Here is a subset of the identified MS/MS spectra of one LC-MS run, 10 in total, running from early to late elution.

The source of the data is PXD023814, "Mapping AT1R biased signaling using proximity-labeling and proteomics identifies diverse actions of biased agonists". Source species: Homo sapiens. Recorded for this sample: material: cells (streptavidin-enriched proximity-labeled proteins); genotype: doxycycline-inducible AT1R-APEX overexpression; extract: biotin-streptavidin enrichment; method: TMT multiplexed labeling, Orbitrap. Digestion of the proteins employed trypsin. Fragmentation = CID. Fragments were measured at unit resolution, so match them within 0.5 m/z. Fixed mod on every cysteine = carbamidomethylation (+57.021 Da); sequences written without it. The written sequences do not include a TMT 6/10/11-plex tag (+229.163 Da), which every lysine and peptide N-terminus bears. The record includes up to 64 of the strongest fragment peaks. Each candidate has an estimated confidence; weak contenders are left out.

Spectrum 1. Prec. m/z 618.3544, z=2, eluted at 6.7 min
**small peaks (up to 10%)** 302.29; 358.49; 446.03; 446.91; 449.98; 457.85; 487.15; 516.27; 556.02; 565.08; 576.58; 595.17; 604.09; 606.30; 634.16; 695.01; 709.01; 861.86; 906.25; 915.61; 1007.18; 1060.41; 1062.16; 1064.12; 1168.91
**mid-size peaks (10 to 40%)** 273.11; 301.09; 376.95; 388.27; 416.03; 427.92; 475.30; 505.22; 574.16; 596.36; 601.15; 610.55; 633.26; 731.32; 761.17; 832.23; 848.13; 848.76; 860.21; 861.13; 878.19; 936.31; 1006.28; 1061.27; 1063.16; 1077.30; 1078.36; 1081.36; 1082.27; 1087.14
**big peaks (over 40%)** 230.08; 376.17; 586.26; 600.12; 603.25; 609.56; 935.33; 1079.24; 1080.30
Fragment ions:
| m/z | ion |
|---|---|
| 376.17 | y1 |
| 505.22 | y2 |
| 633.26 | y3 |
| 935.33 | y6 |
| 301.09 | b1 |
| 388.27 | b2 |
| 475.30 | b3 |
| 603.25 | b4 |
| 731.32 | b5 |
| 860.21 | b6 |
| 487.15 | y2-H2O |
| 273.11 | a1 |
| 609.56 | p-H2O++ |
| 604.09 | b4 iso1 |
| 634.16 | y3 iso1 |
| 861.13 | b6 iso1 |
| 936.31 | y6 iso1 |
First choice: ASSQQEK - 99%

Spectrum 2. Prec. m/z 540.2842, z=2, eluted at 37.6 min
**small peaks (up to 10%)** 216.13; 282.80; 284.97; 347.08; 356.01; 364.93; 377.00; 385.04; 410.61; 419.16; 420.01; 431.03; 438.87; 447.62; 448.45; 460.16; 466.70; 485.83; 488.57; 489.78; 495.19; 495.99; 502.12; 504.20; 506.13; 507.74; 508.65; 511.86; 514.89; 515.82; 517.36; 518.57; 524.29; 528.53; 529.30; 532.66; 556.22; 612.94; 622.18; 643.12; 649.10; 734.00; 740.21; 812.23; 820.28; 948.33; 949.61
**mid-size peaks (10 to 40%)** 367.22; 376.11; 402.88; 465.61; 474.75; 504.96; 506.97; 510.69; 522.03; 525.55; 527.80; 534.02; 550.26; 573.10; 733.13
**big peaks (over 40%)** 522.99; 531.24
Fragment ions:
| m/z | ion |
|---|---|
| 347.08 | y3 |
| 506.97 | y4 |
| 460.16 | b2 |
| 573.10 | b3 |
| 733.13 | b4 |
| 820.28 | b5 |
| 948.33 | b6 |
| 531.24 | p-H2O++ |
| 734.00 | b4 iso1 |
First choice: TEICSQL - 95%

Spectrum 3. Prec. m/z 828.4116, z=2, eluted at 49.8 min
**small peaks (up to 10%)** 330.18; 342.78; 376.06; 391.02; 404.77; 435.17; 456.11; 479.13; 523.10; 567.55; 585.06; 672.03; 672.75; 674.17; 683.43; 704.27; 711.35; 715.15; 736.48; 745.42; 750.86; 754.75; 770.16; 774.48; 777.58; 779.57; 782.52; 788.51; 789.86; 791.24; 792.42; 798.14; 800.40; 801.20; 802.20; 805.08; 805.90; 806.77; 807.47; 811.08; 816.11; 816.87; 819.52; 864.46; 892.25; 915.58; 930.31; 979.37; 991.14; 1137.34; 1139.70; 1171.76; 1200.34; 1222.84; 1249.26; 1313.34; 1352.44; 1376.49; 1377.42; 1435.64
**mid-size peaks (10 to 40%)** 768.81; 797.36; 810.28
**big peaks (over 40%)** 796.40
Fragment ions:
| m/z | ion |
|---|---|
| 1200.34 | y9 |
| 1313.34 | y10 |
| 801.20 | b5 |
| 930.31 | b6 |
| 819.52 | p-H2O++ |
| 802.20 | b5 iso1 |
First choice: ILSEEEQEM[+15.9949]FR - 90%

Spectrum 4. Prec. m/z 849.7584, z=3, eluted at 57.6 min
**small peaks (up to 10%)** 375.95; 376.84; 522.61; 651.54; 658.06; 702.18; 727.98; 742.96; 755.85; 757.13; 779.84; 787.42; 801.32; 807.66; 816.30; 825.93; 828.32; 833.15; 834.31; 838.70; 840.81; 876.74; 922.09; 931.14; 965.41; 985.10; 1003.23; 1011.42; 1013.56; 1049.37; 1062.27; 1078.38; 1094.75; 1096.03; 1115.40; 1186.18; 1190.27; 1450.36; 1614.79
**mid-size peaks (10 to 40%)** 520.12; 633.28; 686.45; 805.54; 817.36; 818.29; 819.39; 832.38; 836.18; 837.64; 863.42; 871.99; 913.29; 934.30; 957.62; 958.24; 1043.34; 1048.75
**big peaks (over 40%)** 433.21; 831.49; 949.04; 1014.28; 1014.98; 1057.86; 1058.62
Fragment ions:
| m/z | ion |
|---|---|
| 375.95 | y1 |
| 433.21 | y2 |
| 520.12 | y3 |
| 633.28 | y4 |
| 805.54 | y6 |
| 658.06 | b4 |
| 1062.27 | b7 |
| 1450.36 | b11 |
| 922.09 | b14++ |
| 958.24 | b15++ |
| 1014.28 | b16++ |
| 1057.86 | b17++ |
| 686.45 | y5-H2O |
| 913.29 | b14-H2O++ |
| 949.04 | b15-H2O++ |
| 1048.75 | b17-H2O++ |
| 871.99 | b13++ or y14-H2O++ |
| 934.30 | b6 or y7 |
First choice: AQTQEFQGSEDYETALSGK - 90%

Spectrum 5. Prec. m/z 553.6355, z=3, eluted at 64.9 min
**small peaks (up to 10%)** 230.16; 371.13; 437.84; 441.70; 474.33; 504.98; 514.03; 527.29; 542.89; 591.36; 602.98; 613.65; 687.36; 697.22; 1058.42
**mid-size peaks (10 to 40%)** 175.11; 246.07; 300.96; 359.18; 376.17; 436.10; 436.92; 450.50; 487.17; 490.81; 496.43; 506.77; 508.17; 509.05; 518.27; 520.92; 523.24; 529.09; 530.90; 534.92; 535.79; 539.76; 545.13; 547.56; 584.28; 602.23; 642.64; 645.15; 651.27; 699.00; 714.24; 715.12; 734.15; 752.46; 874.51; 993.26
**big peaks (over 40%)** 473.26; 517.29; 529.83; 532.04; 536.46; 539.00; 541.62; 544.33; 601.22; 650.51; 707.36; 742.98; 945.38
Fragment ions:
| m/z | ion |
|---|---|
| 175.11 | y1 |
| 246.07 | y2 |
| 359.18 | y3 |
| 487.17 | y4 |
| 601.22 | y5 |
| 714.24 | y6 |
| 450.50 | y8++ |
| 508.17 | y9++ |
| 945.38 | b7 |
| 473.26 | b7++ |
| 1058.42 | b8 |
| 529.83 | b8++ |
| 707.36 | b11++ |
| 742.98 | b12++ |
| 520.92 | b8-H2O++ |
| 547.56 | p-H2O+++ |
| 602.23 | y5 iso1 |
| 715.12 | y6 iso1 |
First choice: LTAEDDALNQIAR - 99%

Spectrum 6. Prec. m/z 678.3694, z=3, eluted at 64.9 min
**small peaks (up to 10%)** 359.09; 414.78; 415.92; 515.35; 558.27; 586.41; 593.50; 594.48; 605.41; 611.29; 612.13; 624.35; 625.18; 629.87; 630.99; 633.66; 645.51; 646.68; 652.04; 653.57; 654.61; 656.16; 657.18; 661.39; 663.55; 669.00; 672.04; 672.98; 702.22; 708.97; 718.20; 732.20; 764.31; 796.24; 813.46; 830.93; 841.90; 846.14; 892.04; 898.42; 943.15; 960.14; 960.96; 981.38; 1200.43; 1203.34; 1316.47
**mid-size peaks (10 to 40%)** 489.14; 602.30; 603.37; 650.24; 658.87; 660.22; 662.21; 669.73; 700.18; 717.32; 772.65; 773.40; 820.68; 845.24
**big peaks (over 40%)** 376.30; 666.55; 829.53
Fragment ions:
| m/z | ion |
|---|---|
| 376.30 | y1 |
| 717.32 | y4 |
| 732.20 | b5 |
| 845.24 | b6 |
| 1203.34 | b9 |
| 602.30 | b9++ |
| 1316.47 | b10 |
| 658.87 | b10++ |
| 772.65 | b12++ |
| 829.53 | b13++ |
| 700.18 | y4-NH3 |
| 359.09 | y1-NH3 or y4++ |
| 489.14 | y2 or a3 |
| 650.24 | b10-H2O++ or b10-NH3++ |
| 820.68 | b13-H2O++ or b13-NH3++ |
| 718.20 | y4 iso1 |
| 846.14 | b6 iso1 |
First choice: SAETNIDQDINNLK - 99%

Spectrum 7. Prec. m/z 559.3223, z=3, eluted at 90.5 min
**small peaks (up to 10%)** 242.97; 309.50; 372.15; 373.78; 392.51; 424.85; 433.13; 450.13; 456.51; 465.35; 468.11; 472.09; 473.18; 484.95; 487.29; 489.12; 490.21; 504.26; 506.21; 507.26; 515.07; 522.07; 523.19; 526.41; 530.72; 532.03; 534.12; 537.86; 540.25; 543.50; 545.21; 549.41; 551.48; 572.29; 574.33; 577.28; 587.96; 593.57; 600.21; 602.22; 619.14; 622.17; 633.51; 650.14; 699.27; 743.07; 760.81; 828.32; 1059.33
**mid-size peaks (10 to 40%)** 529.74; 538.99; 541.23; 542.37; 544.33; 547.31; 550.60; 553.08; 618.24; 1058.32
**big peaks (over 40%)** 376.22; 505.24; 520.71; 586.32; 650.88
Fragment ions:
| m/z | ion |
|---|---|
| 376.22 | y1 |
| 505.24 | y2 |
| 618.24 | y3 |
| 424.85 | y5++ |
| 699.27 | b4 |
| 828.32 | b5 |
| 465.35 | b6++ |
| 529.74 | b7++ |
| 650.88 | b9++ |
| 487.29 | y2-H2O |
| 520.71 | b7-H2O++ |
| 586.32 | b3 or b8++ |
| 506.21 | y2 iso1 |
| 619.14 | y3 iso1 |
First choice: IQDLETELEK - 99%

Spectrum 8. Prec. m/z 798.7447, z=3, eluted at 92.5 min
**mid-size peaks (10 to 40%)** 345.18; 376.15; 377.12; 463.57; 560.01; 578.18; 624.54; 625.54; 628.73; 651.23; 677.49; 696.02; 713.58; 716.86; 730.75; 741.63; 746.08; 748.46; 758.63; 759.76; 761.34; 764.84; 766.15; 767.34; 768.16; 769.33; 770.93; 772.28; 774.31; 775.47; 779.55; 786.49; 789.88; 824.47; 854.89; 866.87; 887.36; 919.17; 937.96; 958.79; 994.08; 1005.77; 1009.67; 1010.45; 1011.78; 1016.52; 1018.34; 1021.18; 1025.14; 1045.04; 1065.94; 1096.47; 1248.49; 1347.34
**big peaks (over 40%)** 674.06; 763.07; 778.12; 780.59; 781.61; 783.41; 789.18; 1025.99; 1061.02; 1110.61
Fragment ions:
| m/z | ion |
|---|---|
| 345.18 | y3 |
| 937.96 | y17++ |
| 1248.49 | b9 |
| 674.06 | b10++ |
| 774.31 | b12++ |
| 1025.99 | b16++ |
| 1061.02 | b17++ |
| 1110.61 | b18++ |
| 1016.52 | b16-H2O++ |
First choice: QYSSDPVIEVAETCQLAVR - 90%

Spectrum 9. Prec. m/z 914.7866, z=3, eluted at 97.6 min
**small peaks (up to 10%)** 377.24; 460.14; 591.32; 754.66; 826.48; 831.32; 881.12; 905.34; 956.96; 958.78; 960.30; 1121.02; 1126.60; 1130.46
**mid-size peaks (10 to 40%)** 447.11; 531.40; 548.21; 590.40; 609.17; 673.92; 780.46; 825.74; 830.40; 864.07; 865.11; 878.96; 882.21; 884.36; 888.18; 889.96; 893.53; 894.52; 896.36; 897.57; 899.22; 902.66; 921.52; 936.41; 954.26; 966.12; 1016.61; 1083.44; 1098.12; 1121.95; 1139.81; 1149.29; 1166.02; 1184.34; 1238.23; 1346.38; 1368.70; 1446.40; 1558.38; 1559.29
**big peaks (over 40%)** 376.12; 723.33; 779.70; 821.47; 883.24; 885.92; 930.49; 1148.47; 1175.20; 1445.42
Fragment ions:
| m/z | ion |
|---|---|
| 376.12 | y1 |
| 447.11 | y2 |
| 548.21 | y3 |
| 883.24 | y6 |
| 954.26 | y7 |
| 1083.44 | y8 |
| 1184.34 | y9 |
| 882.21 | b6 |
| 1346.38 | b10 |
| 673.92 | b10++ |
| 1445.42 | b11 |
| 723.33 | b11++ |
| 779.70 | b12++ |
| 830.40 | b13++ |
| 930.49 | b15++ |
| 958.78 | b16++ |
| 1016.61 | b17++ |
| 1098.12 | b18++ |
| 1148.47 | b19++ |
| 821.47 | b13-H2O++ |
| 885.92 | b14-H2O++ |
| 377.24 | y1 iso1 |
| 884.36 | y6 iso1 |
| 1446.40 | b11 iso1 |
First choice: SDVTSYDYDAVLTEAGDYTAK - 99%

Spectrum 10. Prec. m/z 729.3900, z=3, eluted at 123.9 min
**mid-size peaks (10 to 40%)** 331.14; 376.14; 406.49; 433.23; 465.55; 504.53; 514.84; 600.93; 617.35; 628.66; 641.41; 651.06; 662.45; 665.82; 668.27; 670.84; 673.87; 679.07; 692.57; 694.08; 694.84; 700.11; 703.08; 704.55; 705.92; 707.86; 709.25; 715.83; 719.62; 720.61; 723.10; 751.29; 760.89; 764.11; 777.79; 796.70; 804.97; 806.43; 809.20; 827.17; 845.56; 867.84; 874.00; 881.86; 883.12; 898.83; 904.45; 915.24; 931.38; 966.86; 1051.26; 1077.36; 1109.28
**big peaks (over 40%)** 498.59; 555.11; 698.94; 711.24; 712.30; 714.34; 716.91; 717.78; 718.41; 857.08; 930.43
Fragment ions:
| m/z | ion |
|---|---|
| 617.35 | y5 |
| 704.55 | y6 |
| 930.43 | y8 |
| 931.38 | y8 iso1 |
First choice: SDPEGPALLFPESELSIR - 90%